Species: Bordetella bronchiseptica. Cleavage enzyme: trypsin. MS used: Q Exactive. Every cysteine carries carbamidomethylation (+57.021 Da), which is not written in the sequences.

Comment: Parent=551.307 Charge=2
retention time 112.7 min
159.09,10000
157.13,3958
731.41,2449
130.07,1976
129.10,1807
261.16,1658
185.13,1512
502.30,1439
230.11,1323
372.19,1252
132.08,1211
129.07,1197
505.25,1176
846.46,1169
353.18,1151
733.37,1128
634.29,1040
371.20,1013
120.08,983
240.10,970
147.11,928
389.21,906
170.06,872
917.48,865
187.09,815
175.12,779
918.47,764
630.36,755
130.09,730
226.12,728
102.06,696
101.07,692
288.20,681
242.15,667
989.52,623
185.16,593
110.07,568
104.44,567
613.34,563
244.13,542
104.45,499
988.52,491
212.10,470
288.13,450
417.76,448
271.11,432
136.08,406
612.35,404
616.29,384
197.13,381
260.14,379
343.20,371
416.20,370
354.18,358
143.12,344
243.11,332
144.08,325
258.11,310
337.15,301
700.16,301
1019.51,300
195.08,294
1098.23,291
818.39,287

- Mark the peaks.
  imm(Q): 101.07
y1-H2O: 129.10
y1-NH3: 130.09
y1: 147.11
a2: 157.13
imm(W): 159.09
b2: 185.13
int TQ-H2O: 212.10
int TQ: 230.11
int QL: 242.15
y2-NH3: 244.13
int WT-CO: 260.14
y2: 261.16
int WT: 288.13
int TQL: 343.20
b3: 371.20
y3-NH3: 372.19
y3: 389.21
int WTQ: 416.20
y4: 502.30
y5-NH3: 613.34
y5: 630.36
y6: 731.41
y7: 917.48
y8: 988.52

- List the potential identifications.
  LAWTQLQNK (very high)